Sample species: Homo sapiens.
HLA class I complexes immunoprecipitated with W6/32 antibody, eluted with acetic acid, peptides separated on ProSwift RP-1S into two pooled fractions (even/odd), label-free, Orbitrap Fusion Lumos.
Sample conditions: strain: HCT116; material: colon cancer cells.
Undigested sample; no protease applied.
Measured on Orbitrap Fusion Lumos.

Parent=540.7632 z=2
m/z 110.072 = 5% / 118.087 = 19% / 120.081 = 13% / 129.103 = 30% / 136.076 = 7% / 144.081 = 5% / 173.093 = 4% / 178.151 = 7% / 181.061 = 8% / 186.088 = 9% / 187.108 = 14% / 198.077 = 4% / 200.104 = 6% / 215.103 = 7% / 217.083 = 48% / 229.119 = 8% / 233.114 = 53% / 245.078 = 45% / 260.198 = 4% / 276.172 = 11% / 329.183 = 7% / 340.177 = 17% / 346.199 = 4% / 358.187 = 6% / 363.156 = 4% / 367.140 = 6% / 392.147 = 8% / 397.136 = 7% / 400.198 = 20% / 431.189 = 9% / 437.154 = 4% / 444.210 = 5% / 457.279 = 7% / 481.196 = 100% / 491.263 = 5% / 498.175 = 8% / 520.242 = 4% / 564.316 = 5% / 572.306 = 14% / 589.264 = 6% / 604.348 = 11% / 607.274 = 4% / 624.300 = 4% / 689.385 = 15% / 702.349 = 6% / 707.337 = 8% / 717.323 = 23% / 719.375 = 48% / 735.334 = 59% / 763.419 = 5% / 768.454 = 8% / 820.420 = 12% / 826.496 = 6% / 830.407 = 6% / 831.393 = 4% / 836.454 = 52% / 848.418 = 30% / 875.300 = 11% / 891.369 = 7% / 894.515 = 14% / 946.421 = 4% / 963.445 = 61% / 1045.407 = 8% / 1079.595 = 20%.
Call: DEFKSQIDV
How sure: very strong, 99%
Mods: none; Molecular formula: C47H73N11O18; Error: -1.5 ppm; Intensity explained: 54%; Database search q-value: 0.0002; Protein: Regulator of nonsense transcripts 1 (UPF1, Q92900); Protein positions: 1096-1104; Protein's organism: Homo sapiens; Observed mass: 1079.512 Da
Assignments:
m/z 110.072 = 5% [n/a] / 118.087 = 19% [y1] / 120.081 = 13% [imm(F)] / 129.103 = 30% [n/a] / 136.076 = 7% [n/a] / 144.081 = 5% [n/a] / 173.093 = 4% [n/a] / 178.151 = 7% [n/a] / 181.061 = 8% [n/a] / 186.088 = 9% [n/a] / 187.108 = 14% [n/a] / 198.077 = 4% [n/a] / 200.104 = 6% [n/a] / 215.103 = 7% [y2-H2O] / 217.083 = 48% [a2] / 229.119 = 8% [ID internal] / 233.114 = 53% [y2] / 245.078 = 45% [b2] / 260.198 = 4% [n/a] / 276.172 = 11% [FK internal] / 329.183 = 7% [SQI internal] / 340.177 = 17% [n/a] / 346.199 = 4% [y3] / 358.187 = 6% [n/a] / 363.156 = 4% [n/a] / 367.140 = 6% [n/a] / 392.147 = 8% [b3] / 397.136 = 7% [n/a] / 400.198 = 20% [n/a] / 431.189 = 9% [n/a] / 437.154 = 4% [n/a] / 444.210 = 5% [SQID internal] / 457.279 = 7% [KSQI internal] / 481.196 = 100% [n/a] / 491.263 = 5% [FKSQ internal] / 498.175 = 8% [n/a] / 520.242 = 4% [b4] / 564.316 = 5% [n/a] / 572.306 = 14% [n/a] / 589.264 = 6% [b5-H2O] / 604.348 = 11% [n/a] / 607.274 = 4% [b5] / 624.300 = 4% [n/a] / 689.385 = 15% [y6] / 702.349 = 6% [n/a] / 707.337 = 8% [a6] / 717.323 = 23% [b6-H2O] / 719.375 = 48% [n/a] / 735.334 = 59% [b6] / 763.419 = 5% [n/a] / 768.454 = 8% [n/a] / 820.420 = 12% [a7] / 826.496 = 6% [n/a] / 830.407 = 6% [b7-H2O] / 831.393 = 4% [b7-NH3] / 836.454 = 52% [y7] / 848.418 = 30% [b7] / 875.300 = 11% [n/a] / 891.369 = 7% [n/a] / 894.515 = 14% [n/a] / 946.421 = 4% [b8-NH3] / 963.445 = 61% [b8] / 1045.407 = 8% [n/a] / 1079.595 = 20% [n/a].